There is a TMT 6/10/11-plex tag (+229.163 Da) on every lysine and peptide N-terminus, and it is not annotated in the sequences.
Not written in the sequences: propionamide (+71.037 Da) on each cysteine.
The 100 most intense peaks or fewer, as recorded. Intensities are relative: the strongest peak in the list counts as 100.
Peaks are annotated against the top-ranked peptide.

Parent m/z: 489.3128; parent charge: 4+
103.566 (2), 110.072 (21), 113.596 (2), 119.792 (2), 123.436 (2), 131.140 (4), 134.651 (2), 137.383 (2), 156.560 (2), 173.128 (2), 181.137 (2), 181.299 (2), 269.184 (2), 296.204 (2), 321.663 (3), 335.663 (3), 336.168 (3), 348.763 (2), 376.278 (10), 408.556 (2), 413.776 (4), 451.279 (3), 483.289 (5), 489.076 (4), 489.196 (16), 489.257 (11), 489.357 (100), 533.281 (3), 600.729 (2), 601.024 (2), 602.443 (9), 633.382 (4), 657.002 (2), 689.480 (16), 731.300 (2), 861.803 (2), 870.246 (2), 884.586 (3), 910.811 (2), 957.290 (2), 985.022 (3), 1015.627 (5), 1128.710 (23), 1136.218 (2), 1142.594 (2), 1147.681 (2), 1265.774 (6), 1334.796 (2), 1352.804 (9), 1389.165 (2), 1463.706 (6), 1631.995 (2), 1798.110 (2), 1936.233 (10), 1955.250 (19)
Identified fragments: 376.278 is y(1) | 602.443 is y(3) | 689.480 is y(4) | 413.776 is y(5)²⁺ | 1015.627 is b(5) | 1128.710 is b(6) | 1265.774 is b(7) | 633.382 is b(7)²⁺ | 1352.804 is b(8) | 1334.796 is b(8)-H2O | 110.072 is imm H | 131.140 is tag reporter
Peptide: KDLEALHSLLK
Est. probability: 99%
PTMs: only the fixed ones; Error: -0.5 ppm; Species: Mus musculus; Precursor neutral mass: 1953.222 Da; Residues whose order the peaks leave open: K1-A5

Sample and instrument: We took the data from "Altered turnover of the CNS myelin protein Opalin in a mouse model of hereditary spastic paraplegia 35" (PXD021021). The origin of the sample is Mus musculus. Experimental condition: material: brain myelin; mixed conditions: wild type and FA2H knockout at 6, 13 and 17 months. The protein sample was treated with trypsin for digestion. Spectrometer: LTQ Orbitrap Velos. Charge deconvolution was applied to those fragments whose charge was readable.